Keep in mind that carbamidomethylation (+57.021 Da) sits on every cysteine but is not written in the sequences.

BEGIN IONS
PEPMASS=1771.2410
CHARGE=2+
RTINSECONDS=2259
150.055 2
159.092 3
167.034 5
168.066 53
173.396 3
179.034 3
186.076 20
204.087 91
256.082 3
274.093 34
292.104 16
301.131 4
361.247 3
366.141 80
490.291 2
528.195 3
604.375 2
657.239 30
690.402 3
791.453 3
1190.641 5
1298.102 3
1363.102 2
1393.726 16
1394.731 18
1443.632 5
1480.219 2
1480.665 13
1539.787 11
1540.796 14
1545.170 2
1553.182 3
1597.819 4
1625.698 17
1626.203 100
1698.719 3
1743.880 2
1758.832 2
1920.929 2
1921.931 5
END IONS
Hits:
1. WN[Glycan:HexNAc4Hex5Fuc1NeuAc2]VTSLETLK (0.90)
PTMs: an N-glycan of composition HexNAc4Hex5Fuc1NeuAc2 on N2
Molecular formula: C144H233N19O82
Theoretical neutral mass: 3540.4646 Da
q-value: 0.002
Species: Homo sapiens
Residues whose order the peaks leave open: W1-N2, S5-L6, T8-K10
Identified fragments: 159.09 [immonium W]; 168.07 [oxonium HexNAc-2H2O]; 186.08 [oxonium HexNAc-H2O]; 204.09 [oxonium HexNAc]; 274.09 [oxonium NeuAc-H2O]; 292.10 [oxonium NeuAc]; 301.13 [b2]; 361.25 [y3]; 366.14 [oxonium HexHexNAc]; 490.29 [y4]; 528.20 [oxonium Hex2HexNAc]; 657.24 [oxonium HexHexNAcNeuAc]; 690.40 [y6]; 791.45 [y7]; 1190.64 [Y0]; 1393.73 [Y1]; 1394.73 [Y1 M+1]; 1539.79 [Y1+Fuc]; 1540.80 [Y1+Fuc M+1]; 1920.93 [Y4]; 1921.93 [Y4 M+1]

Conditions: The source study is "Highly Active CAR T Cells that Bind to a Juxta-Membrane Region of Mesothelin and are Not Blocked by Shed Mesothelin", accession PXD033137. The analysed material came from Homo sapiens. Conditions of this sample: material: ascites fluid; extract: anti-mesothelin immunoaffinity purified shed mesothelin, trypsin digest; fraction: fraction 3. Digestion enzyme: trypsin. Measurements were performed with Orbitrap Fusion as the instrument.